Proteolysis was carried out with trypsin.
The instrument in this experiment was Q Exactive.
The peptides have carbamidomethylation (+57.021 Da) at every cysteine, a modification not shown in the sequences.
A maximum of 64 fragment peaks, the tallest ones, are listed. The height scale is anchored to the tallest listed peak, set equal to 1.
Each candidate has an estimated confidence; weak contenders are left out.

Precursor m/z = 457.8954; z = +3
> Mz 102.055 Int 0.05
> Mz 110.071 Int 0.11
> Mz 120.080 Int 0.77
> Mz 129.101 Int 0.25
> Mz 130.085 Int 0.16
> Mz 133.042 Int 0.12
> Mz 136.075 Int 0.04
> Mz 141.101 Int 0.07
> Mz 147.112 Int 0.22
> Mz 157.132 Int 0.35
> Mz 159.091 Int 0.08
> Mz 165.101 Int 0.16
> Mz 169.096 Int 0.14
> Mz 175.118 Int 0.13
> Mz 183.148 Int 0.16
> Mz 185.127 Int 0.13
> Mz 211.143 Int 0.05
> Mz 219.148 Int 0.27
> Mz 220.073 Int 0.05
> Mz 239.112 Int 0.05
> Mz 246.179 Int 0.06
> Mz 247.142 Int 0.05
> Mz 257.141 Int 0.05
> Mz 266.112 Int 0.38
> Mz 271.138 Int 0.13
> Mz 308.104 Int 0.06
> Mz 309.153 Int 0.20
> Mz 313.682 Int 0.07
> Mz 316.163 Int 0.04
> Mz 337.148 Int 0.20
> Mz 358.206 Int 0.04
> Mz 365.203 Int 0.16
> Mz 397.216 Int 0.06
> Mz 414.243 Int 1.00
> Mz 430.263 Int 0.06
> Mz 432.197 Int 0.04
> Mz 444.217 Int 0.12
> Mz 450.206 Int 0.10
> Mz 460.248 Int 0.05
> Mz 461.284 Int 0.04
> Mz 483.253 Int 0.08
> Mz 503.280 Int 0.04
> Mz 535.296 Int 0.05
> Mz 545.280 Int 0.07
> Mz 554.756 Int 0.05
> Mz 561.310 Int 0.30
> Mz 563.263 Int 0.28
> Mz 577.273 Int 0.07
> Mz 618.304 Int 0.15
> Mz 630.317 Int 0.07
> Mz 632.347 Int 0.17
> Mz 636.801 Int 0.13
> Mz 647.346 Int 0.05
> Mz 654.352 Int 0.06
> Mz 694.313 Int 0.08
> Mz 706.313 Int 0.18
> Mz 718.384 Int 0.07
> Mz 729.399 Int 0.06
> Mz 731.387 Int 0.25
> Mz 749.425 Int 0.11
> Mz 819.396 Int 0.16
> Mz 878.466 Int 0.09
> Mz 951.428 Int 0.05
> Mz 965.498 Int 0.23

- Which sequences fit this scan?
  VFCSEYRPSVK (confidence 0.99)

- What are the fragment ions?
  102.055 imm. E
120.080 imm. F
129.101 y1-H2O
130.085 y1-NH3
133.042 imm. C(cam)
136.075 imm. Y
147.112 y1
219.148 a2
246.179 y2
247.142 b2
430.263 y4
483.253 y8++
554.756 y9-NH3++
563.263 y9++
636.801 y10++
749.425 y6
878.466 y7
965.498 y8

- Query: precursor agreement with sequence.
  By calculation the m/z is 457.8957, which means an error of -0.7 ppm.

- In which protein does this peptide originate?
  High mobility group protein B2 (hmgb2b, A0A671UKL0), residues 106 to 116.

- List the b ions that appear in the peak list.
  b2.